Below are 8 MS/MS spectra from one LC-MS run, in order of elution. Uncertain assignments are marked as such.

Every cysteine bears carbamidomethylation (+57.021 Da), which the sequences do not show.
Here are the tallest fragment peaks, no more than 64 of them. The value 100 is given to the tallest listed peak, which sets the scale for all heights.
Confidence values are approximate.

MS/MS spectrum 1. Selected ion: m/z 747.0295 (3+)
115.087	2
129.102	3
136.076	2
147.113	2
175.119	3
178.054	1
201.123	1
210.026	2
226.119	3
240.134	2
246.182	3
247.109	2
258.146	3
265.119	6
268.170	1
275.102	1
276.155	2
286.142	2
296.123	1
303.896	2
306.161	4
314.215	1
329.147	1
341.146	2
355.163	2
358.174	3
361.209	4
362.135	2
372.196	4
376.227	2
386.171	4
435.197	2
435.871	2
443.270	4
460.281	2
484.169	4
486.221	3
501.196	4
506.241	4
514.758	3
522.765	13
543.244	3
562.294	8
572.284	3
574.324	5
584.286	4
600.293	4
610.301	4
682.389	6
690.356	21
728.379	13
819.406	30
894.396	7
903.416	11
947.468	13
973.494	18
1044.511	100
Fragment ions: 175.119 -> y1 | 306.161 -> y2 | 435.197 -> y3 | 506.241 -> y4 | 690.356 -> y6 | 819.406 -> y7 | 947.468 -> y8 | 1044.511 -> y9 | 522.765 -> y9++ | 572.284 -> y10++ | 973.494 -> y18++ | 275.102 -> b2-H2O | 362.135 -> b3-H2O | 265.119 -> a2 | 226.119 -> int PQ | 240.134 -> int EK-H2O | 258.146 -> int EK | 329.147 -> int QEA | 355.163 -> int PQE | 136.076 -> Imm-Y
Peptide candidates:
1. EYSSEGEKGKVPQEAIAEMR isolated at M+1	0.99

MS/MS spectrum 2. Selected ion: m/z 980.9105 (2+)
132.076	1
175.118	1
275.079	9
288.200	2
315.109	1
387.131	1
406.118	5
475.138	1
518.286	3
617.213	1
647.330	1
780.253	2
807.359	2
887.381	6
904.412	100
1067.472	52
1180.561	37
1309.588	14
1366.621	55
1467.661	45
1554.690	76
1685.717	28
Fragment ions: 175.118 -> y1 | 288.200 -> y2 | 518.286 -> y4 | 647.330 -> y5 | 807.359 -> y6 | 904.412 -> y7 | 1067.472 -> y8 | 1180.561 -> y9 | 1309.588 -> y10 | 1366.621 -> y11 | 1467.661 -> y12 | 1554.690 -> y13 | 1685.717 -> y14 | 275.079 -> b2 | 406.118 -> b3 | 780.253 -> b7 | 887.381 -> y7-NH3 | 475.138 -> b4-H2O | 387.131 -> int PCE | 617.213 -> int PCETE
Peptide candidates:
1. NCMSTGELYPCETELR isolated at M+1	0.99

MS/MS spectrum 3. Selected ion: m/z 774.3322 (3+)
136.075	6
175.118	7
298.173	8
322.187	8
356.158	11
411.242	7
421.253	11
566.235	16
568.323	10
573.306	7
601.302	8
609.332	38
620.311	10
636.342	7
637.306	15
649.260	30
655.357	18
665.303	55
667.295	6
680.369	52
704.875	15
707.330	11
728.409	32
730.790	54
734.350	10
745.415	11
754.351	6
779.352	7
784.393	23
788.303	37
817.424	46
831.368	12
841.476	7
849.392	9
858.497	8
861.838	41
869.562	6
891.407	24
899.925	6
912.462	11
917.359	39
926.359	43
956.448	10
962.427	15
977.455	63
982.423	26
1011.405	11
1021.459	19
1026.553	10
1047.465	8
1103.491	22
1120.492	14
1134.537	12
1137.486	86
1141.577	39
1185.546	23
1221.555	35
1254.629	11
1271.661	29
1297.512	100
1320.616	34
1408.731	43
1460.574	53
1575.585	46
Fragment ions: 175.118 -> y1 | 609.332 -> y5 | 680.369 -> y6 | 817.424 -> y7 | 977.455 -> y8 | 1137.486 -> y9 | 1297.512 -> y10 | 649.260 -> y10++ | 1460.574 -> y11 | 730.790 -> y11++ | 788.303 -> y12++ | 861.838 -> y13++ | 926.359 -> y14++ | 1011.405 -> y16++ | 917.359 -> y14-H2O++ | 136.075 -> Imm-Y
Peptide candidates:
1. IGQGIEFDYCCCHASFSLR isolated at M+1	0.95

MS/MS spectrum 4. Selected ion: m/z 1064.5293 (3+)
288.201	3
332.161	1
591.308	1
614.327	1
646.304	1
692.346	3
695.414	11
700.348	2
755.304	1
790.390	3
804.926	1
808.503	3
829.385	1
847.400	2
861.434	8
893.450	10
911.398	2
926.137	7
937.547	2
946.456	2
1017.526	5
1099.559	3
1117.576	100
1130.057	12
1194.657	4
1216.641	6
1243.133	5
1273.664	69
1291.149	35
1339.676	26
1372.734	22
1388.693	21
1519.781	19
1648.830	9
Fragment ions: 695.414 -> y6 | 808.503 -> y7 | 937.547 -> y8 | 804.926 -> y14++ | 1017.526 -> y18++ | 1243.133 -> y22++ | 1388.693 -> y25++
Peptide candidates:
1. GNFPPPPPQPEPNVDEN(deam)GIKEELPPVVQR	0.75
2. something unlisted	0.25

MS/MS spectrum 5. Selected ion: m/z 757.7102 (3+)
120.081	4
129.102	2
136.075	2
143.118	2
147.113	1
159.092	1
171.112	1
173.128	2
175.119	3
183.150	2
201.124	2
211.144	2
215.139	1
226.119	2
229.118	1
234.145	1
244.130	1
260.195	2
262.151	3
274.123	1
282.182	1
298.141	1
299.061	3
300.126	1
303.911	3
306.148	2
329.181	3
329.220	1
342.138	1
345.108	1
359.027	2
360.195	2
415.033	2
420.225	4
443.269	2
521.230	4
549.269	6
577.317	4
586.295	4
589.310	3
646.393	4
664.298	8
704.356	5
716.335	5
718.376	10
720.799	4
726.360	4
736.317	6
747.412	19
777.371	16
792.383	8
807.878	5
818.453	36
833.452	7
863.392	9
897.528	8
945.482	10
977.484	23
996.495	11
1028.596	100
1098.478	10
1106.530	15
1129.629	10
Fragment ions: 147.113 -> y1 | 234.145 -> y2 | 420.225 -> y3 | 549.269 -> y4 | 664.298 -> y5 | 777.371 -> y6 | 977.484 -> y8 | 1106.530 -> y9 | 244.130 -> b3 | 818.453 -> b9 | 129.102 -> y1-H2O | 863.392 -> y16-H2O++ | 226.119 -> b3-H2O | 329.181 -> int SGIA | 120.081 -> Imm-F | 159.092 -> Imm-W
Peptide candidates:
1. VSGIAVFGSTGSTESLLDEWSK isolated at M+1	0.90

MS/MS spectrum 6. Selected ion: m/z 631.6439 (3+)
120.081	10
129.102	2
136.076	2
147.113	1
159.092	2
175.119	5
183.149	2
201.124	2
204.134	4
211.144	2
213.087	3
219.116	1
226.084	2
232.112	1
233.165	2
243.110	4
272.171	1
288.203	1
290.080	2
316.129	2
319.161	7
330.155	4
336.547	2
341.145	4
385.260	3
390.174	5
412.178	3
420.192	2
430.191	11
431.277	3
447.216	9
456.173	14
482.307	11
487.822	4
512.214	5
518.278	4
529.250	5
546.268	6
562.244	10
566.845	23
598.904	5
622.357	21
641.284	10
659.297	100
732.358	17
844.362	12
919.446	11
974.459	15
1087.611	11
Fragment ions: 147.113 -> y1 | 204.134 -> y2 | 319.161 -> y3 | 447.216 -> y4 | 562.244 -> y5 | 659.297 -> y6 | 330.155 -> y6++ | 919.446 -> y8 | 243.110 -> b2 | 390.174 -> b3 | 546.268 -> b5 | 732.358 -> b6 | 974.459 -> b8 | 129.102 -> y1-H2O | 430.191 -> y4-NH3 | 641.284 -> y6-H2O | 226.084 -> b2-NH3 | 529.250 -> b5-NH3 | 844.362 -> b7-NH3 | 183.149 -> int LP-CO | 211.144 -> int LP | 213.087 -> int PD | 316.129 -> int WE | 341.145 -> int PDQ | 456.173 -> int PDQN(deam) | 120.081 -> Imm-F | 159.092 -> Imm-W
Peptide candidates:
1. NQFGVWELFLPDQN(deam)GK	0.99

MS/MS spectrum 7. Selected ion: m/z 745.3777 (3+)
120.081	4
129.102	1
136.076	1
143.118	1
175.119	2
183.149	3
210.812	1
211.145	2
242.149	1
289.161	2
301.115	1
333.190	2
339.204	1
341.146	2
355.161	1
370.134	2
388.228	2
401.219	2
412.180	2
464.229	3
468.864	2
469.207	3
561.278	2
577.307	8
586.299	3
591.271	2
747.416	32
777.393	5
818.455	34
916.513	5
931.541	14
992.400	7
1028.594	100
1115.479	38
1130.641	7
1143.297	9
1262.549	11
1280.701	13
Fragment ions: 175.119 -> y1 | 333.190 -> y3 | 464.229 -> y4 | 289.161 -> y5++ | 747.416 -> y7 | 818.455 -> y8 | 931.541 -> y9 | 1028.594 -> y10 | 301.115 -> b3 | 992.400 -> b10 | 401.219 -> y8-NH3++ | 370.134 -> b4-H2O | 469.207 -> b5-H2O | 183.149 -> int PL-CO | 211.145 -> int PL | 242.149 -> int LAG | 339.204 -> int PLAG
Peptide candidates:
1. N(deam)GQSVDTTMGLTPLAGLIMGTR	0.85
2. something unlisted	0.15

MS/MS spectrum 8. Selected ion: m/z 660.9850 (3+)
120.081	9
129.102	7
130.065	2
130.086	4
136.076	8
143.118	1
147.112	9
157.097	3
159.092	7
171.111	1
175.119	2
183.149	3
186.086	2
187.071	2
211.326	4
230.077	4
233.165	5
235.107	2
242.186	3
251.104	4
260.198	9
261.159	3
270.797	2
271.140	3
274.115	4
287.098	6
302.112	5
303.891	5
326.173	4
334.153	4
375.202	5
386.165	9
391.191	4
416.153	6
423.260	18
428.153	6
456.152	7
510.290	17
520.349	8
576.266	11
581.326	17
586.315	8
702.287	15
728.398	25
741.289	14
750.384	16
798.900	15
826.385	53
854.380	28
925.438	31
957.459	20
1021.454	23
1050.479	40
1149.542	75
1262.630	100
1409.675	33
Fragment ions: 147.112 -> y1 | 260.198 -> y2 | 423.260 -> y3 | 510.290 -> y4 | 581.326 -> y5 | 728.398 -> y6 | 1050.479 -> y9 | 1149.542 -> y10 | 1262.630 -> y11 | 157.097 -> b2 | 271.140 -> b3 | 386.165 -> b4 | 130.086 -> y1-NH3 | 242.186 -> y2-H2O | 702.287 -> b6-NH3 | 129.102 -> a2 | 143.118 -> int VA-CO | 171.111 -> int VA | 186.086 -> int AN | 230.077 -> int ND | 233.165 -> int FL-CO | 251.104 -> int SY | 261.159 -> int FL | 287.098 -> int GND | 302.112 -> int DW | 334.153 -> int WF | 416.153 -> int NDW | 120.081 -> Imm-F | 136.076 -> Imm-Y | 159.092 -> Imm-W
Peptide candidates:
1. VGNDWFLVANDFASYLK plus a sodium ion in place of a proton (+21.982 Da), site not determined	0.90

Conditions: In terms of species, the sample is from Polytomella sp. SAG 198.80. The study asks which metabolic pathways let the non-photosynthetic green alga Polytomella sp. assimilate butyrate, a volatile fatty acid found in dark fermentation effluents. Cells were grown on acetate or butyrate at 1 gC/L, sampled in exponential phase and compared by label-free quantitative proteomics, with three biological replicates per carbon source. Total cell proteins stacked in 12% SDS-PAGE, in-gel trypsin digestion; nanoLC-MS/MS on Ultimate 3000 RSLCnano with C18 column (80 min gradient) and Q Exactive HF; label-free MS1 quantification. Sample details: strain: SAG 198.80; material: cells; medium: HAP medium with acetate (1 gC/L); time: exponential growth phase. Cleavage enzyme: trypsin. Recorded on Q Exactive HF.